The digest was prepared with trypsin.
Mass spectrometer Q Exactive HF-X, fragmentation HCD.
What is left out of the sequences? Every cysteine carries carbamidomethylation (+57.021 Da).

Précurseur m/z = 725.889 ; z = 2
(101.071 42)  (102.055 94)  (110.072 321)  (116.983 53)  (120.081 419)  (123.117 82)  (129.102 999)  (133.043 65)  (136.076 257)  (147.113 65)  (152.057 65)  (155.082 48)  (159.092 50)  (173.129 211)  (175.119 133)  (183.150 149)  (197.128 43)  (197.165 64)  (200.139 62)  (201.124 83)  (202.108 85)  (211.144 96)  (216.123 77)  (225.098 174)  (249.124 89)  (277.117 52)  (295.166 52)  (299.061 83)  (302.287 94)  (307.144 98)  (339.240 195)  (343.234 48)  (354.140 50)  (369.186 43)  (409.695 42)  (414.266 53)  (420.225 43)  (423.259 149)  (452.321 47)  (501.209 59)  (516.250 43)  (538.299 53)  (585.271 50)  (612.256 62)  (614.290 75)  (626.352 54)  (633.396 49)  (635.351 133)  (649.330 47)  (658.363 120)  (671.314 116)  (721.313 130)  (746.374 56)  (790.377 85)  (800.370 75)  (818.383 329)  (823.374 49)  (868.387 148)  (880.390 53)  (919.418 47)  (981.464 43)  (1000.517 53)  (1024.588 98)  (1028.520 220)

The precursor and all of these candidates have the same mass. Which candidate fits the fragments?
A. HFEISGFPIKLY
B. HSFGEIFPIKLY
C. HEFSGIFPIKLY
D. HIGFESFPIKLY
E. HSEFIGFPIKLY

E (HSEFIGFPIKLY).

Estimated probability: 99%
Ions assigned:
imm. E 102.06
imm. H 110.07
imm. F 120.08
imm. Y 136.08
b2 225.10
y2 295.17
internal PIK 339.24
b3 354.14
b7 2+ 409.70
y3 423.26
internal PIKL 452.32
b4 501.21
b5 614.29
b11-H2O 2+ 626.35
y5 633.40
b11 2+ 635.35
b6 671.31
b7-H2O 800.37
b7 818.38
a9 1000.52
b9 1028.52